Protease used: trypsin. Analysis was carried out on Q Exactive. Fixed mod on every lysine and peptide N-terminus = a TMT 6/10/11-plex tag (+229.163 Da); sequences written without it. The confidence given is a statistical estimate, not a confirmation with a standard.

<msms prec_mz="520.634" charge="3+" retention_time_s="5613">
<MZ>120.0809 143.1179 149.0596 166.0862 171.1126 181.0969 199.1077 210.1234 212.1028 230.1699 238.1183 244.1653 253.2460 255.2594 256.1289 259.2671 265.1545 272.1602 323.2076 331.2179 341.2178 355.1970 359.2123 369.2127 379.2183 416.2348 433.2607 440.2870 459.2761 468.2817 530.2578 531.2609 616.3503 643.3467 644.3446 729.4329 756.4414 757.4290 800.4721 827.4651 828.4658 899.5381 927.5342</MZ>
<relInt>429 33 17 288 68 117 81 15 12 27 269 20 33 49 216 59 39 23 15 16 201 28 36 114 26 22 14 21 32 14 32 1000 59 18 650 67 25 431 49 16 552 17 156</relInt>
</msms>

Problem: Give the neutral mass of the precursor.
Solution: The value is 1558.880 Da, the product of (m/z − 1.00728) and 3.

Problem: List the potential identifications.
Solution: EGDIIAVPTGIVF
Est. probability: 0.99

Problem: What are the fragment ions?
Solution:
- 120.0809: Imm-F
- 143.1179: int(AV-CO)
- 166.0862: y1
- 171.1126: int(AV)
- 181.0969: int(PT-H2O)
- 199.1077: int(PT)
- 230.1699: cleaved tag
- 238.1183: int(PTG-H2O)
- 256.1289: int(PTG)
- 265.1545: y2
- 272.1602: int(TGI)
- 331.2179: a1
- 355.1970: int(VPTG)
- 359.2123: b1
- 369.2127: int(AVPT)
- 416.2348: b2
- 468.2817: int(PTGIV)
- 531.2609: b3
- 616.3503: a4
- 644.3446: b4
- 729.4329: a5
- 757.4290: b5
- 800.4721: a6
- 828.4658: b6
- 899.5381: a7
- 927.5342: b7

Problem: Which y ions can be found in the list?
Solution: y1 and y2.

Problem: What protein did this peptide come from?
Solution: Legumin A2 (LEGA2, P15838, Pisum sativum), residues 138 to 150; it is shared, with other genes numbering 4.

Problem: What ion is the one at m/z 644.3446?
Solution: Ion b4 is the peak at m/z 644.3446: the first 4 residues (EGDI), charge 1+.

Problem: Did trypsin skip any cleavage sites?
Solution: The peptide contains none.